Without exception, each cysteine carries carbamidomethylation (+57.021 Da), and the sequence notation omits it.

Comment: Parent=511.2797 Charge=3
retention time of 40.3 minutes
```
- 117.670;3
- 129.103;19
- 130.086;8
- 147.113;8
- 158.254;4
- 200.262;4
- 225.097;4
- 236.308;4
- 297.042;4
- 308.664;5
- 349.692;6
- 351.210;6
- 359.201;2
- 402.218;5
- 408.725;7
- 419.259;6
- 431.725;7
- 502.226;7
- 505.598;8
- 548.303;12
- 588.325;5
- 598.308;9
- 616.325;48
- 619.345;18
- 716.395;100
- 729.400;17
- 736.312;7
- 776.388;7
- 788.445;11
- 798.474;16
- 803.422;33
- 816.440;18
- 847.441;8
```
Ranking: {"MRLNTLSPAEGSKK": 0.99}
Formula: C64H114N20O21S; Monoisotopic mass: 1530.8188 Da; Precursor error: -1.0 ppm; Cleavages seen: 7 of 13; Measured neutral mass: 1530.817 Da; Stretches of unproven order: M1-T5, G11-K13
Labelled peaks:
```
- 117.670;3 <n/a>
- 129.103;19 <y1-H2O>
- 130.086;8 <y1-NH3>
- 147.113;8 <y1>
- 158.254;4 <n/a>
- 200.262;4 <n/a>
- 225.097;4 <n/a>
- 236.308;4 <n/a>
- 297.042;4 <n/a>
- 308.664;5 <b5++>
- 349.692;6 <y7-H2O++>
- 351.210;6 <n/a>
- 359.201;2 <n/a>
- 402.218;5 <y8++>
- 408.725;7 <b7++>
- 419.259;6 <y4>
- 431.725;7 <n/a>
- 502.226;7 <n/a>
- 505.598;8 <prec-NH3+++>
- 548.303;12 <y5>
- 588.325;5 <a5>
- 598.308;9 <b5-H2O>
- 616.325;48 <b5>
- 619.345;18 <y6>
- 716.395;100 <y7>
- 729.400;17 <b6>
- 736.312;7 <n/a>
- 776.388;7 <n/a>
- 788.445;11 <a7>
- 798.474;16 <n/a>
- 803.422;33 <y8>
- 816.440;18 <b7>
- 847.441;8 <n/a>
```

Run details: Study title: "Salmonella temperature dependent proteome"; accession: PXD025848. Sample from Salmonella enterica subsp. enterica serovar Typhimurium str. 14028S. Conditions of this sample: strain: 14028s (NCTC 12023); genotype: wild type; material: whole cell lysate; treatment: growth temperature 20 °C; medium: LB medium. Peptides were produced with trypsin as the protease. Spectra from Q Exactive.